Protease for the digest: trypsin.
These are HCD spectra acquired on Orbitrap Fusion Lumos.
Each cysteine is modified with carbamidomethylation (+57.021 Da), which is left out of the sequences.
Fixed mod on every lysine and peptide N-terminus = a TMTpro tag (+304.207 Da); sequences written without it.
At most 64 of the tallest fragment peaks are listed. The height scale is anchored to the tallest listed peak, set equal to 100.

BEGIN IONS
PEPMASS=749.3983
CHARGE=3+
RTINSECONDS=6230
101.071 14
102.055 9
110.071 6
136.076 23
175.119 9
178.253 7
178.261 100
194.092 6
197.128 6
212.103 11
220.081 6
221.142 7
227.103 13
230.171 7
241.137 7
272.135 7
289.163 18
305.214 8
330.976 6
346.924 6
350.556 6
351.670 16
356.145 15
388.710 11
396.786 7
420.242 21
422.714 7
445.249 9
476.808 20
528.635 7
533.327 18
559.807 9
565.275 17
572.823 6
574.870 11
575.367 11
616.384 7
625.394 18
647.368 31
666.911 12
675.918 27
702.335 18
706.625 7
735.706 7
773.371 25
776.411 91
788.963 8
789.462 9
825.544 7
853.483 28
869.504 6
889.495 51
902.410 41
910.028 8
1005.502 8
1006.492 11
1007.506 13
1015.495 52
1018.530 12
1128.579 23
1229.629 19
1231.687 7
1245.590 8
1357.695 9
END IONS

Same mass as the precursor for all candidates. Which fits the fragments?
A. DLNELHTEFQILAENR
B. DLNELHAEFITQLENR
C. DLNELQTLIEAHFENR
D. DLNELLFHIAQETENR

Choice C, DLNELQTLIEAHFENR. Matches (b and y ions) = 8 for A, 8 for B, 17 for C and 8 for D.

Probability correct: 99%
Assignments:
ion	m/z
Imm-Q	101.071
Imm-E	102.055
Imm-H	110.071
y1	175.119
y2-NH3	272.135
y2	289.163
whole tag	305.214
y5++	351.670
b1	420.242
b2	533.327
y4	565.275
b3	647.368
y5	702.335
y6	773.371
b4	776.411
b5	889.495
y7	902.410
y8	1015.495
y9	1128.579
y10	1229.629
b8	1231.687
y11	1357.695